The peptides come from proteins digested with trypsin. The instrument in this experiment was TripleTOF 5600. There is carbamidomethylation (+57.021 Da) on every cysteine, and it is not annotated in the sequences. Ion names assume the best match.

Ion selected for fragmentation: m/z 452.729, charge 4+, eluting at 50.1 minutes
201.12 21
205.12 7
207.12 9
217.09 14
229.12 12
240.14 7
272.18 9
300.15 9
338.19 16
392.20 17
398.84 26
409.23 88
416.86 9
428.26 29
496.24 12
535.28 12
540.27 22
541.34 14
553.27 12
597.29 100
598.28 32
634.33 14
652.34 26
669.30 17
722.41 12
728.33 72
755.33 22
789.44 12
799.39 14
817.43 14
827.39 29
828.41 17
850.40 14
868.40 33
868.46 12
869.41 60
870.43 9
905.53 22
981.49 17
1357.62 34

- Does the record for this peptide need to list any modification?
  No.

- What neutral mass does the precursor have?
  Taking the proton mass 1.00728 off the m/z and then multiplying by 4 gives 1806.887 Da.

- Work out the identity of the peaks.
  409.23 is y3 +PHR; 205.12 is y3 2+; 540.27 is y4 +M; 597.29 is y5 +G; 728.33 is y6 +M; 827.39 is y7 +V; 201.12 is b2 +LS; 553.27 is b6; 652.34 is b7 +V; 868.40 is b9 +TD; 981.49 is b10 +I; 392.20 is y3-NH3; 634.33 is b7-H2O; 850.40 is b9-H2O; 229.12 is DI internal

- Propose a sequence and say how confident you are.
  - LSAHSGVTDIVMGMPHR, probability 0.99